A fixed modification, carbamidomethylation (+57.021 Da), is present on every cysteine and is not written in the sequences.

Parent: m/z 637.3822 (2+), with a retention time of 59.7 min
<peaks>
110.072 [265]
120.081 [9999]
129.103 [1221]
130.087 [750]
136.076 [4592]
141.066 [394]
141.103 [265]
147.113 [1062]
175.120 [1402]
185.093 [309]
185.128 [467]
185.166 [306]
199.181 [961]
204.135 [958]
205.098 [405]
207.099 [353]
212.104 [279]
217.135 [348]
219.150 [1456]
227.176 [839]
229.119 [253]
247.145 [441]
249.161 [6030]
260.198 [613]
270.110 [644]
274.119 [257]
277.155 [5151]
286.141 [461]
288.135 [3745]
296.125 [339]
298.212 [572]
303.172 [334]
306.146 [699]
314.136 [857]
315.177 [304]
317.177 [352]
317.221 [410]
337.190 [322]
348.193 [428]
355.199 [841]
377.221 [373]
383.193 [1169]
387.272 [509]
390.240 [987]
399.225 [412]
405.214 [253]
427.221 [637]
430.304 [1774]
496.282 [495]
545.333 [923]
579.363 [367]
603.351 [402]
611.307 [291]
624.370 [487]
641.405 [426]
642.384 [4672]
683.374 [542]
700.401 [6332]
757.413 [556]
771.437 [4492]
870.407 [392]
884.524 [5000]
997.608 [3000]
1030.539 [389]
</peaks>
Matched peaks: 175.120 -> y(1), 387.272 -> y(3), 603.351 -> y(5), 700.401 -> y(6), 771.437 -> y(7), 884.524 -> y(8), 997.608 -> y(9), 277.155 -> b(2), 390.240 -> b(3), 683.374 -> y(6)-NH3, 377.221 -> y(7)-H2O 2+, 249.161 -> a(2), 185.093 -> internal PS, 185.128 -> internal LA, 199.181 -> internal IL-CO, 227.176 -> internal IL, 296.125 -> internal PSE-H2O, 298.212 -> internal ILA, 314.136 -> internal PSE, 427.221 -> internal PSEI, 136.076 -> immonium Y
Assignment: LYILAPSEIVR
Assignment confidence: firm, 99%
Elemental formula: C60H100N14O16
Theoretical neutral mass: 1272.7442 Da
Error: +4.5 ppm
Share of listed intensity explained: 52%
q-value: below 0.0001
Protein: Anti-sigma factor antagonist (FUT82_11440, A0A0B7GYS9)
Position in protein: 76-86
Precursor neutral mass: 1272.750 Da

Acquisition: The sample: material: cell pellet. The sample was digested using trypsin. The instrument used was Q Exactive.